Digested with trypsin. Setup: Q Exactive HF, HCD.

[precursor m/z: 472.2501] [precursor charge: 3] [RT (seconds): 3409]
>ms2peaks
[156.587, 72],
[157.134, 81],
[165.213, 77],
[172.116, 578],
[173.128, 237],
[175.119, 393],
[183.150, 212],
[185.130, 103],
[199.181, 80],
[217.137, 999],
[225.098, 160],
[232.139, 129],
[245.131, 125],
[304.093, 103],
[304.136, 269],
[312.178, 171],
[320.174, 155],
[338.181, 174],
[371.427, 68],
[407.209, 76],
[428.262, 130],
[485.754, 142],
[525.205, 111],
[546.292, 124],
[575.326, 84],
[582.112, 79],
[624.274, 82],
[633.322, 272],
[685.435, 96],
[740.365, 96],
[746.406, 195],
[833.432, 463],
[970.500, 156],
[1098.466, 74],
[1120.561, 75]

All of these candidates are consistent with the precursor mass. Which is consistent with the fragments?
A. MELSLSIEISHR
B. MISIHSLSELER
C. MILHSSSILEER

B fits best. Tally of matched b and y ions: 2 for A, 8 for B and 5 for C.

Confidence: firm, 99%
Fragment matches: y1 175.119, y4 546.292, y5 633.322, y6 746.406, y7 833.432, y8 970.500, y8^2 485.754, b2 245.131, a2 217.137, HS internal 225.098, SIH-H2O internal 320.174, SIH internal 338.181